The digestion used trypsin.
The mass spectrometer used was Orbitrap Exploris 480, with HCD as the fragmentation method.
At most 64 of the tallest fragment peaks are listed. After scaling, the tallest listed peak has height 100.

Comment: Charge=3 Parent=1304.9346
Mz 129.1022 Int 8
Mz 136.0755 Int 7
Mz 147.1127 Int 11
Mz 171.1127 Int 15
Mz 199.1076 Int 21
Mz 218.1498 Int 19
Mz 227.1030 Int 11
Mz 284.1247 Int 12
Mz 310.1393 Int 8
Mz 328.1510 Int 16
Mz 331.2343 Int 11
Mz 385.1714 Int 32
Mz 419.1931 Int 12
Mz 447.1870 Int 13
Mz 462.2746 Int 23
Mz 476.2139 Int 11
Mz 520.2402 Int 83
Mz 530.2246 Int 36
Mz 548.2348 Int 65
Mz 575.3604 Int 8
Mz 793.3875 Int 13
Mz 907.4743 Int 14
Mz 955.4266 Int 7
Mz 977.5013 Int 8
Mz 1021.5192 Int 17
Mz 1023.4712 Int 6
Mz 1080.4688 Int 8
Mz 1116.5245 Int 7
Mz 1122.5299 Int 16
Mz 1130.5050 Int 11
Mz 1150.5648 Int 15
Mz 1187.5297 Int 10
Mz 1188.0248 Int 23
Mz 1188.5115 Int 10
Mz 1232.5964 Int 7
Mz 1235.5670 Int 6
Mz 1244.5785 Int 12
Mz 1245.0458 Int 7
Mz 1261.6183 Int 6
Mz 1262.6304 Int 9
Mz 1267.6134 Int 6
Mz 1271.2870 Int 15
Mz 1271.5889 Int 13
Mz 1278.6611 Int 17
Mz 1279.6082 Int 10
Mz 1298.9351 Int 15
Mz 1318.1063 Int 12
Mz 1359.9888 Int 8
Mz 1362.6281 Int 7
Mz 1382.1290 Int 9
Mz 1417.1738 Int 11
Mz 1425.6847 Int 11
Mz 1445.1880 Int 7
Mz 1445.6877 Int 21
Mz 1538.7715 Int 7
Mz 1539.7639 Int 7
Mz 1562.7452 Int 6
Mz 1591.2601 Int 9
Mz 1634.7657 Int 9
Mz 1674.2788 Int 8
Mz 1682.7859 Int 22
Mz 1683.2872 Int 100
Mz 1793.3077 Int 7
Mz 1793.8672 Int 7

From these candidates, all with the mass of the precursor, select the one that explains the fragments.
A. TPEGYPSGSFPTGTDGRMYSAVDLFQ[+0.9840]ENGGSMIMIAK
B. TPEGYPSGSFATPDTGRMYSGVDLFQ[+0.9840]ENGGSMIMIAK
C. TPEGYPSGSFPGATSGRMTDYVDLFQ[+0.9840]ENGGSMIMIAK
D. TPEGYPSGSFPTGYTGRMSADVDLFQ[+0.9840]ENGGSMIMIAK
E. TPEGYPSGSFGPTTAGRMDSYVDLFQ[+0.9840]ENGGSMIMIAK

The answer is E. b and y ion matches: 25 for A, 23 for B, 23 for C, 24 for D and 27 for E.

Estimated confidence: probable, 85%
Explained peaks:
ion	m/z
y32(2+)	1683.29
a5	520.24
b5	548.23
b5-H2O	530.22
b4	385.17
b23(2+) isotope	1188.02
y4	462.27
y27(2+)	1445.69
b2	199.11
y2	218.15
y10	1021.52
b3	328.15
a2	171.11
y11	1150.56
prec-H2O(3+)	1298.94
y9	907.47
internal-PEGY	447.19
internal-PEG	284.12
y24(2+)	1318.11
y1	147.11
internal-PSGSF	476.21
internal-PE	227.10
y3	331.23
y26(2+)	1417.17
b23(2+)	1187.53
y12	1279.61
y30(2+)	1591.26
y31(2+)	1634.77
b26(2+)	1382.13
y5	575.36
b3-H2O	310.14
y1-H2O	129.10
b11	1080.47
y32-H2O(2+)	1674.28
y14	1539.76
immonium Y	136.08
y20-H2O(2+)	1116.52
y34(2+)	1793.31
b19(2+)	955.43
y29(2+)	1562.75
y23(2+)	1267.61
b24-NH3(2+)	1235.57